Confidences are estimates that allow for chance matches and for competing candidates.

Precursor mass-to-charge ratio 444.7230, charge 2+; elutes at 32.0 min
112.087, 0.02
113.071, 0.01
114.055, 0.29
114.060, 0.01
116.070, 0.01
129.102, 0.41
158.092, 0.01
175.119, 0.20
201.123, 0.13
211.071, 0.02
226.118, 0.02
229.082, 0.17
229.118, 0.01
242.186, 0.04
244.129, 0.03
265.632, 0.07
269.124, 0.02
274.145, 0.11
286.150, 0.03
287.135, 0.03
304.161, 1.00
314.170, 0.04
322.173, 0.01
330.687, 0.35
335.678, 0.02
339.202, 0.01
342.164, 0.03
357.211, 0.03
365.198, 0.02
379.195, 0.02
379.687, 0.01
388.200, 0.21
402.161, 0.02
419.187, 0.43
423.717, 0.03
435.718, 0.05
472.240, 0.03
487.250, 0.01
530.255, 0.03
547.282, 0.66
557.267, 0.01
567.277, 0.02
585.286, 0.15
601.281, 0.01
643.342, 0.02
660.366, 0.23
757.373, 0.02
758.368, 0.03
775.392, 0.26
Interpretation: (+42.01)-ADLKDER
Reliability: very strong, 99%
Other candidates: nothing close
Theoretical neutral mass: 887.4349 Da
Intensity explained: 88%
Cleavages seen: 6 of 6
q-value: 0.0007
Observed mass: 887.431 Da
Order taken from the database: none
Explained peaks:
112.087, 0.02 (R-NH3 immonium)
113.071, 0.01 (n/a)
114.055, 0.29 (b1)
114.060, 0.01 (n/a)
116.070, 0.01 (n/a)
129.102, 0.41 (n/a)
158.092, 0.01 (y1-NH3)
175.119, 0.20 (y1)
201.123, 0.13 (int. DL-CO)
211.071, 0.02 (b2-H2O)
226.118, 0.02 (n/a)
229.082, 0.17 (b2)
229.118, 0.01 (int. DL)
242.186, 0.04 (int. LK)
244.129, 0.03 (int. KD)
265.632, 0.07 (y4-NH3^2+)
269.124, 0.02 (n/a)
274.145, 0.11 (y4^2+)
286.150, 0.03 (y2-H2O)
287.135, 0.03 (y2-NH3)
304.161, 1.00 (y2)
314.170, 0.04 (a3)
322.173, 0.01 (y5-NH3^2+)
330.687, 0.35 (y5^2+)
335.678, 0.02 (n/a)
339.202, 0.01 (n/a)
342.164, 0.03 (b3)
357.211, 0.03 (int. DLK)
365.198, 0.02 (n/a)
379.195, 0.02 (y6-H2O^2+)
379.687, 0.01 (y6-NH3^2+)
388.200, 0.21 (y6^2+)
402.161, 0.02 (y3-NH3)
419.187, 0.43 (y3)
423.717, 0.03 (n/a)
435.718, 0.05 (precursor-H2O^2+)
472.240, 0.03 (int. DLKD)
487.250, 0.01 (n/a)
530.255, 0.03 (y4-NH3)
547.282, 0.66 (y4)
557.267, 0.01 (n/a)
567.277, 0.02 (b5-H2O)
585.286, 0.15 (b5)
601.281, 0.01 (n/a)
643.342, 0.02 (y5-NH3)
660.366, 0.23 (y5)
757.373, 0.02 (n/a)
758.368, 0.03 (y6-NH3)
775.392, 0.26 (y6)

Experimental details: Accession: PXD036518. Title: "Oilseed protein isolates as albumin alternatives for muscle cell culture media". The sample: organism: Brassica napus; material: rapeseed protein isolate; extract: alkaline extraction, acid precipitation, soluble at pH 7.2, ultrafiltration 3 kDa. Proteolysis was carried out with trypsin. Data were collected with HCD fragmentation on Orbitrap Exploris 480.